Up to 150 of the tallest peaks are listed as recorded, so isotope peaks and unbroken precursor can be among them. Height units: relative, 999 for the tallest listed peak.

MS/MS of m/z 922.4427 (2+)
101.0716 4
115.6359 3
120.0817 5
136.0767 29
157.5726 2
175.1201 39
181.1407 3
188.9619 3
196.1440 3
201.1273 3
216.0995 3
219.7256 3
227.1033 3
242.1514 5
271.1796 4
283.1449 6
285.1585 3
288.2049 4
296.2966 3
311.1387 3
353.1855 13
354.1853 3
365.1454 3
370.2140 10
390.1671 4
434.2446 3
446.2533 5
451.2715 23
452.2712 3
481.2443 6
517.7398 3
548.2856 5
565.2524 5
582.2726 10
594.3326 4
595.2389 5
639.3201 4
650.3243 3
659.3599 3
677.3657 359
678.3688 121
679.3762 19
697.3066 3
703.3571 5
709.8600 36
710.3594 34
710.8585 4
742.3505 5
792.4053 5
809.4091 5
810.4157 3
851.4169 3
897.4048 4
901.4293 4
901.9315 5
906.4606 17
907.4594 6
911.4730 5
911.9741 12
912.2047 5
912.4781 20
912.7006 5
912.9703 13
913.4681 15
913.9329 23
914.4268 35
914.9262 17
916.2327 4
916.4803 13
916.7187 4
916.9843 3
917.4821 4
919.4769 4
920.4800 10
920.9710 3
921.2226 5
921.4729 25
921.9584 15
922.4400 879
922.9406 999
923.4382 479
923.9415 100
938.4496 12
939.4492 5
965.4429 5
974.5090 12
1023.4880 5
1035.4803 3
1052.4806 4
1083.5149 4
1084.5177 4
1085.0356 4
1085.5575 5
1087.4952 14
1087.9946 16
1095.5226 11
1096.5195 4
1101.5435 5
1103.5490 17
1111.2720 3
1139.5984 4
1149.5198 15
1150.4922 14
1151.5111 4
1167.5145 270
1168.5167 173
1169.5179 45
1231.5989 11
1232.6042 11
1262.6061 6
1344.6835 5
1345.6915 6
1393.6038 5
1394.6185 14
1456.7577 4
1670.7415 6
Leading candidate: YFDRINENDPEYIR
Certainty: 99%
Modified residues: none
Molecular formula: C82H118N22O27
Calculated monoisotopic mass: 1842.8537 Da
Mass error: +9.3 ppm
Share of listed intensity explained: 89%
Source protein: Gamma-adducin (ADD3, Q9UEY8)
Residues: 24-37
Taxon: Homo sapiens
Precursor neutral mass: 1842.871 Da
What each peak is: imm(F) 120.0817 | imm(Y) 136.0767 | y(1) 175.1201 | internal PE 227.1033 | y(2)-NH3 271.1796 | a(2) 283.1449 | y(2) 288.2049 | b(2) 311.1387 | internal PEY 390.1671 | y(3)-NH3 434.2446 | y(3) 451.2715 | y(3) isotope 452.2712 | b(8)-H2O²⁺ 517.7398 | b(4)-NH3 565.2524 | b(4) 582.2726 | y(5)-H2O 659.3599 | y(5) 677.3657 | y(5) isotope 678.3688 | y(5) 2nd isotope 679.3762 | b(11)²⁺ 697.3066 | y(11)²⁺ 709.8600 | y(11)²⁺ isotope 710.3594 | y(11)²⁺ 2nd isotope 710.8585 | y(6) 792.4053 | b(6) 809.4091 | b(6) isotope 810.4157 | prec-NH3²⁺ 913.9329 | prec-NH3²⁺ isotope 914.4268 | prec-NH3²⁺ 2nd isotope 914.9262 | prec²⁺ 922.4400 | prec²⁺ isotope 922.9406 | prec²⁺ 2nd isotope 923.4382 | prec²⁺ 3rd isotope 923.9415 | b(7) 938.4496 | b(7) isotope 939.4492 | y(8) 1035.4803 | b(8) 1052.4806 | y(9) 1149.5198 | b(9)-NH3 1150.4922 | b(9) 1167.5145 | b(9) isotope 1168.5167 | b(9) 2nd isotope 1169.5179 | y(10) 1262.6061 | b(11) 1393.6038

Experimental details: The sample derives from Homo sapiens. Conditions of this sample: extract: whole proteome; method: triplex SILAC (light/medium/heavy), basic reversed-phase fractionation, Q Exactive; silac mix: light DMSO, medium lenalidomide 1 uM, heavy lenalidomide 10 uM; fraction: 21. The digesting enzyme was trypsin. Method used for fragmentation: HCD.